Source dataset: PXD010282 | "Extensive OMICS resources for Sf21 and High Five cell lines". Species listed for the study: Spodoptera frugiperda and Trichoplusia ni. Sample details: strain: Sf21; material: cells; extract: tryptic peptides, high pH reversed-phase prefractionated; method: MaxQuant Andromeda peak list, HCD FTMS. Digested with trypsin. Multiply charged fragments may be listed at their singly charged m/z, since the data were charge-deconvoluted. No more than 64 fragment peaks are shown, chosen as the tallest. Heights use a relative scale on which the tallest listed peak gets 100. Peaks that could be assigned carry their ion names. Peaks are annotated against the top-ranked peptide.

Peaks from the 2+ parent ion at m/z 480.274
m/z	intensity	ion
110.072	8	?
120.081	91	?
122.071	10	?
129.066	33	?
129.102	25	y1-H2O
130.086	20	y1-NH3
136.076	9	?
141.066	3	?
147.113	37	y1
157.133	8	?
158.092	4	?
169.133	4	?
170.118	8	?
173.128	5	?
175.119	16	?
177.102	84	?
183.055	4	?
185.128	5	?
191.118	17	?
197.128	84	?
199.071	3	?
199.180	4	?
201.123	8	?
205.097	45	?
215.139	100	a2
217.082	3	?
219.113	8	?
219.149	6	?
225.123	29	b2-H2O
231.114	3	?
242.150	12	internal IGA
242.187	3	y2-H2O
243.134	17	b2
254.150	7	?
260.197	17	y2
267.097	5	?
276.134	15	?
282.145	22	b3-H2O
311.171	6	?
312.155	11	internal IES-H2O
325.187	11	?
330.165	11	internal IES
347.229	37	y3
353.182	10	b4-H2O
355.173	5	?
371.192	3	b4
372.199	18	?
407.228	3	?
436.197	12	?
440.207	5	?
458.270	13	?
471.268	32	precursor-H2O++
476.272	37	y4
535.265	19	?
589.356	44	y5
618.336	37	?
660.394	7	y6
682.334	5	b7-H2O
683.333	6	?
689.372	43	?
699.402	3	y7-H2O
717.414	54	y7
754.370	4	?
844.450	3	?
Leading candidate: EIGAIESLK
Conf.: 99%
Calculated monoisotopic mass: 958.5335 Da | Intensity explained: 44% | Bond coverage: 7 of 8 | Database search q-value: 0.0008 | Neutral mass: 958.533 Da | Residues whose order the peaks leave open: E1-I2